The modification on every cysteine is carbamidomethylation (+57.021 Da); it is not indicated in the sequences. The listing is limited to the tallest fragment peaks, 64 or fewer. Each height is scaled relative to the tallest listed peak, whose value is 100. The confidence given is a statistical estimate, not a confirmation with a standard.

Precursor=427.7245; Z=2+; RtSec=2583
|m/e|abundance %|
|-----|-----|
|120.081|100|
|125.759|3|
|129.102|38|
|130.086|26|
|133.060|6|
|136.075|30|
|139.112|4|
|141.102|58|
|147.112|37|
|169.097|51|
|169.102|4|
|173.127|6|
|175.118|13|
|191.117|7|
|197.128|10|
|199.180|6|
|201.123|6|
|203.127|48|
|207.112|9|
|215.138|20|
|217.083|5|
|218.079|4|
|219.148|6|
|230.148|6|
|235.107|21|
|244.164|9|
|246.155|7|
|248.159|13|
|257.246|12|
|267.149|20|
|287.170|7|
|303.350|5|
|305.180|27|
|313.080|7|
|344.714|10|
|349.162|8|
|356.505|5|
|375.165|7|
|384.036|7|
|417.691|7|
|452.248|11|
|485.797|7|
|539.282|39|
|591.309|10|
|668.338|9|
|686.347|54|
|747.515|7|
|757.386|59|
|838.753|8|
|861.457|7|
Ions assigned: y1 at 147.112, y2 at 248.159, y3 at 305.180, y4 at 452.248, y5 at 539.282, y6 at 686.347, y7 at 757.386, b2 at 169.097, y1-H2O at 129.102, y1-NH3 at 130.086, y2-H2O at 230.148, y3-H2O at 287.170, y6-H2O at 668.338, a2 at 141.102, internal FS-CO at 207.112, internal FS at 235.107, immonium F at 120.081
Match: PAFSFGTK, probability 0.99
Modified residues: none | Elemental formula: C41H59N9O11 | Precursor mass error: +1.2 ppm | Backbone bonds with an ion: 7 of 7 | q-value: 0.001 | Order not fixed by the main ion series: none

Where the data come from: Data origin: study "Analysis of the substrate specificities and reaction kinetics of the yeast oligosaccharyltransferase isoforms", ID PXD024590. Sample origin: Saccharomyces cerevisiae. Sample details: strain: BY4742 derivative; material: purified oligosaccharyltransferase complex; genotype: OST3 complex only (ost6 deletion, OST3 overexpression, OST4-1D4 tag); extract: tryptic peptides, EndoH deglycosylated. The sample was digested using trypsin. Fragmentation by HCD; spectra measured on Q Exactive.